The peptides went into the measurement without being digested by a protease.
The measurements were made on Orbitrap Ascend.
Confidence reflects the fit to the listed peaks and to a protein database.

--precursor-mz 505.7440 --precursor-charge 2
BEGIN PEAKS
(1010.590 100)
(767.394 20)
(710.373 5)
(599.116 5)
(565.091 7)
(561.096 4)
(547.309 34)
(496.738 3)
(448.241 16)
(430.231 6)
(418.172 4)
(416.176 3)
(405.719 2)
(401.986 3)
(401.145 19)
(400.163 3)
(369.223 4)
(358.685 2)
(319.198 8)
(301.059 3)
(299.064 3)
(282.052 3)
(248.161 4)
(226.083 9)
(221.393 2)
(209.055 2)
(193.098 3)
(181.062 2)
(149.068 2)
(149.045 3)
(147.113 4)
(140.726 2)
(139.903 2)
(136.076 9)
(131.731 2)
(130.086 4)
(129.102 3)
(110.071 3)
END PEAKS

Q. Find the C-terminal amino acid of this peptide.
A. K (lysine).

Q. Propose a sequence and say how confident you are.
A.
* ENGYVEATK | almost certain, 99%

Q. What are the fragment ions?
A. 129.102 -> y1-H2O, 130.086 -> y1-NH3, 136.076 -> imm Y, 147.113 -> y1, 226.083 -> b2-H2O, 248.161 -> y2, 319.198 -> y3, 430.231 -> y4-H2O, 448.241 -> y4, 496.738 -> precursor-H2O^2, 547.309 -> y5, 710.373 -> y6, 767.394 -> y7

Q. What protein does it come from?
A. Sphingosine-1-phosphate lyase 1 (SGPL1, O95470), residues 413 to 421.

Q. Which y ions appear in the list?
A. y1, y2, y3, y4, y5, y6 and y7.